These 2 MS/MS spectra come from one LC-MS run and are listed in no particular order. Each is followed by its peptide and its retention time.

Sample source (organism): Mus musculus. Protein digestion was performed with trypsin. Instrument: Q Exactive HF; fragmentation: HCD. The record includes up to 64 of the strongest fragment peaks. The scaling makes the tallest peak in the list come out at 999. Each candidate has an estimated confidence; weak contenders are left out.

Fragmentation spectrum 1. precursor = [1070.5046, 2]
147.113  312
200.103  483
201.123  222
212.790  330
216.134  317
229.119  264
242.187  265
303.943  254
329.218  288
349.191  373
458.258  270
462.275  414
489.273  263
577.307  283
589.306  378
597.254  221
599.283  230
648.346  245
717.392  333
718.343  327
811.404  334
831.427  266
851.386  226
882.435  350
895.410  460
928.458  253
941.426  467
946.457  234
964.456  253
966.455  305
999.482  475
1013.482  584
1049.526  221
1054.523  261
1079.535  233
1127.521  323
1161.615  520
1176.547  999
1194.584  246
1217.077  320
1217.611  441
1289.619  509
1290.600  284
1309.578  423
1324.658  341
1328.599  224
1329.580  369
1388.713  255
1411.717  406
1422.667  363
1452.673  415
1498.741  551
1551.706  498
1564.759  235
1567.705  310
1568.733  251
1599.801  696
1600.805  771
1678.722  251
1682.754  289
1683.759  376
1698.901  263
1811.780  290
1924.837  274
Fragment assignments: 147.113: y(1) +K, 349.191: y(3) +MA, 462.275: y(4) +I, 577.307: y(5) +D, 648.346: y(6) +A, 811.404: y(7) +Y, 882.435: y(8) +A, 1013.482: y(9) +M, 1176.547: y(10) +Y, 1289.619: y(11) +L, 1452.673: y(12) +Y, 1567.705: y(13) +D, 1811.780: y(15) +DE, 1924.837: y(16) +L, 216.134: b(2) +SK, 329.218: b(3) +L, 851.386: b(7), 964.456: b(8) +L, 1127.521: b(9) +Y, 1329.580: b(11) +MA, 1678.722: b(14) +YAD, 201.123: y(2)-NH3, 718.343: y(12)-NH3^2, 946.457: b(8)-H2O
Possible peptides:
1) SKLDEDYLYMAYADIMAK, 99%
Eluted at 80.3 min

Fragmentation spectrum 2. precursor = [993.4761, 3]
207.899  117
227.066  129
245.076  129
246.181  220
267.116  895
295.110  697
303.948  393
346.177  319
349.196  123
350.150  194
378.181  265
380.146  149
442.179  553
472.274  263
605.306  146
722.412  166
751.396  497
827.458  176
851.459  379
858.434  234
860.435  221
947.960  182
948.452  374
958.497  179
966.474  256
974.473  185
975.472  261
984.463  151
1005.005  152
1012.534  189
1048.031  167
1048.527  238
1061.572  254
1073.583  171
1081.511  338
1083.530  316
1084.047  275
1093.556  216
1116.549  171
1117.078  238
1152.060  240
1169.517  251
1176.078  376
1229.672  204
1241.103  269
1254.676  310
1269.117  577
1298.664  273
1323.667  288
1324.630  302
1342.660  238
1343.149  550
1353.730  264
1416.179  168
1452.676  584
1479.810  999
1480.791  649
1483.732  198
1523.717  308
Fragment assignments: 722.412: y(6), 851.459: y(7) +E, 966.474: y(8) +D, 1081.511: y(9) +D, 605.306: y(10)^2 +K, 1323.667: y(11) +N, 947.960: y(16)^2, 1048.031: y(18)^2 +SL, 1083.530: y(19)^2 +A, 1176.078: y(21)^2 +GQ, 1269.117: y(23)^2 +GE, 1342.660: y(24)^2 +F, 1416.179: y(25)^2 +F, 295.110: b(2) +M[Oxidation]F, 442.179: b(3) +F, 378.181: b(3)-CH4SO, 267.116: a(2), 1048.527: y(18)^2 13C
Possible peptides:
1) M[Oxidation]FFGEGQASLSFSHLNKDDEGLYTLR, 99%
Eluted at 68.3 min